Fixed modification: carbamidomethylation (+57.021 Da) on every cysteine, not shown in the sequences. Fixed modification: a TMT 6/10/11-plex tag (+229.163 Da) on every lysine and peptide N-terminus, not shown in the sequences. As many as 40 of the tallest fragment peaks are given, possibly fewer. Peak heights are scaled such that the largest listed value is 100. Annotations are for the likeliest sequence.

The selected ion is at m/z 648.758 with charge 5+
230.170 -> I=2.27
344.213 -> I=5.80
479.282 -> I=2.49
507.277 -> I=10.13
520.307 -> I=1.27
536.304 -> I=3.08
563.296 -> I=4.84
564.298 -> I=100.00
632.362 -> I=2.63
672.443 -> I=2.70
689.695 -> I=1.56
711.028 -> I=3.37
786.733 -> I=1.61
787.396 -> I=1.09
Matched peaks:
711.03 → b14(3+)
672.44 → y6
230.17 → cleaved tag
786.73 → b16(3+)
Top candidate: GM(ox)RPNKEEHESFVDINPLTGIILR [60%]; none of these [40%]

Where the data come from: The sample under study is from Rattus norvegicus. Sample conditions: material: adenohypophysis; multiplexed conditions: negative control and GnRH (gonadorelin) treated. Proteolytic enzyme: trypsin. Acquired on Q Exactive HF with HCD.